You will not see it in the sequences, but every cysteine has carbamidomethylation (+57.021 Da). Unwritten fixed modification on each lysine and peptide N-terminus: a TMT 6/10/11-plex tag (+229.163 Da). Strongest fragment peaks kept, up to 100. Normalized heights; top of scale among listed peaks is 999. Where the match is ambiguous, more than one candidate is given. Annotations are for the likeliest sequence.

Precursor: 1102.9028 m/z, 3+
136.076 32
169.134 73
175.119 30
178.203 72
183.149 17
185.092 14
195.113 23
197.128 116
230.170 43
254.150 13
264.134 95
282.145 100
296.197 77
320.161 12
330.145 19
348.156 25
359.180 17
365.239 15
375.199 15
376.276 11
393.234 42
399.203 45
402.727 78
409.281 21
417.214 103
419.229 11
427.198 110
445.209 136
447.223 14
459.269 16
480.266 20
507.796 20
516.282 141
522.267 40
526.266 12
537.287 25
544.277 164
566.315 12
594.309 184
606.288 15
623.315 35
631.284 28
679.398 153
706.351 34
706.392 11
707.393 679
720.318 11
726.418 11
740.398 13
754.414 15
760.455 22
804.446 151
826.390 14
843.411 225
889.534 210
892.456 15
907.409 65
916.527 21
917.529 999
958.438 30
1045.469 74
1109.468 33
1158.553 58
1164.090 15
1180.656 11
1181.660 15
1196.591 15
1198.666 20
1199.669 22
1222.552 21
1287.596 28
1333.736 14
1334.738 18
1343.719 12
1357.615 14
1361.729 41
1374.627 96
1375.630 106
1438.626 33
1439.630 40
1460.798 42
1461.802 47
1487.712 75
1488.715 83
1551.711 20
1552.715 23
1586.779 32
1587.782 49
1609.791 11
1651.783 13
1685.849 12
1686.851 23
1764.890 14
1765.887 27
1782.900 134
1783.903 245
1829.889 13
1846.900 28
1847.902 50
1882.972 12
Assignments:
  175.119 y1 +R
  375.199 y3 +AE
  522.267 y4 +F
  623.315 y5 +T
  907.409 y7 +HM[Oxidation]
  1109.468 y9 +SD
  1222.552 y10 +L
  1438.626 y12 +SE
  1551.711 y13 +L
  1846.900 y16 +PVV
  393.234 b1 +Y
  480.266 b2 +S
  537.287 b3 +G
  594.309 b4 +G
  707.393 b5 +L
  804.446 b6 +P
  917.529 b7 +L
  1198.666 b10 +PPS
  1361.729 b11 +Y
  1460.798 b12 +V
  606.288 y5-NH3
  706.351 y6-CH4SO
  843.411 y7-CH4SO
  958.438 y8-CH4SO
  1045.469 y9-CH4SO
  1158.553 y10-CH4SO
  1287.596 y11-CH4SO
  1374.627 y12-CH4SO
  1487.712 y13-CH4SO
  1586.779 y14-CH4SO
  1685.849 y15-CH4SO
  1782.900 y16-CH4SO
  1829.889 y16-NH3
  1180.656 b10-H2O
  1343.719 b11-H2O
  365.239 a1
  566.315 a4
  679.398 a5
  889.534 a7
  1333.736 a11
  169.134 VP-CO internal
  185.092 PS internal
  195.113 PP internal
  197.128 VP internal
  264.134 PPS-H2O internal
  282.145 PPS internal
  296.197 VPV internal
  320.161 TFA internal
  330.145 PSY-H2O internal
  348.156 PSY internal
  409.281 PVVL internal
  445.209 PPSY internal
  447.223 PSYV internal
  544.277 PPSYV internal
  136.076 Imm-Y
  230.170 whole tag
  1181.660 b10-H2O M+1
  1199.669 b10 M+1
  1334.738 a11 M+1
  1375.630 y12-CH4SO M+1
  1439.630 y12 M+1
  1461.802 b12 M+1
  1488.715 y13-CH4SO M+1
  1552.715 y13 M+1
  1587.782 y14-CH4SO M+1
  1783.903 y16-CH4SO M+1
  1847.902 y16 M+1
Proposed sequence: YSGGLPLPPSYVPVVLSELSDHM[Oxidation]TFAER (confidence 99%)
Mods: oxidation on M23
Elemental formula: C148[13C]4H233N34[15N]O45S
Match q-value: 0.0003
Organism: Mus musculus
Observed mass: 3305.687 Da

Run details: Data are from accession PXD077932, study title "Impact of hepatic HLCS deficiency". Sample organism: Mus musculus. Sample conditions: run type: fraction series; material: liver; genotype: Hlcs floxed; time: 24 h fasted; tmt mix: eGFP-injected control and iCre-injected Hlcs liver knockout; fraction: 9. Enzymatic digestion was performed using trypsin. MS instrument: Orbitrap Fusion Lumos | fragmentation: HCD.